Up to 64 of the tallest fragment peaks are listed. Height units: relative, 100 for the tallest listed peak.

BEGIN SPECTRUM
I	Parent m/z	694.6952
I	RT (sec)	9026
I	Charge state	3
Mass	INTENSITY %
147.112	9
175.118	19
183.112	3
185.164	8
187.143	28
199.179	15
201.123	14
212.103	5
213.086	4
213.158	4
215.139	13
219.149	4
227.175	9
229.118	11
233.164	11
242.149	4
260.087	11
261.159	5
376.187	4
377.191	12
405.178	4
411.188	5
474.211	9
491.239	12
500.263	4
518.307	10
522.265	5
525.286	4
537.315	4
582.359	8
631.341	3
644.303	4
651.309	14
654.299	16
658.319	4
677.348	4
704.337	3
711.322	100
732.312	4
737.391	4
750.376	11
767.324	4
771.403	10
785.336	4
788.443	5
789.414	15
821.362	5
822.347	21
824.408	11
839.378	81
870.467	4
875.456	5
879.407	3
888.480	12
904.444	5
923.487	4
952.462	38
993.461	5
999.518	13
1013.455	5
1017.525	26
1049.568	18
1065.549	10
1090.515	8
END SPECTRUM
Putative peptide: LISM[Oxidation]GLSAVEIIQGYNMAR
Certainty: very strong
Modified residues: oxidation on M4
Calculated monoisotopic mass: 2081.0649 Da
Precursor mass error: -0.6 ppm
Share of listed intensity explained: 62%
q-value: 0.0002
Organism: Saccharomyces cerevisiae
Fragment matches:
175.118: y(1)
183.112: internal IS-H2O
199.179: a(2)
201.123: internal IS
227.175: b(2)
229.118: internal VE
242.149: internal IQ
377.191: y(3)
405.178: internal ISM[Oxidation]G
474.211: y(4)-NH3
491.239: y(4)
631.341: b(6)
654.299: y(5)
711.322: y(6)
771.403: b(8)-H2O
789.414: b(8)
822.347: y(7)-NH3
839.378: y(7)
870.467: b(9)-H2O
888.480: b(9)
952.462: y(8)
999.518: b(10)-H2O
1017.525: b(10)
1065.549: y(9)

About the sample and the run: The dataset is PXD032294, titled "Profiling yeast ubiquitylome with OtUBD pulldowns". The biological material was derived from Saccharomyces cerevisiae. The sample: material: whole cell lysate, affinity pulldown eluate; medium: YPD; time: mid-exponential phase. Proteins were subjected to digestion with trypsin. Spectra from Q Exactive.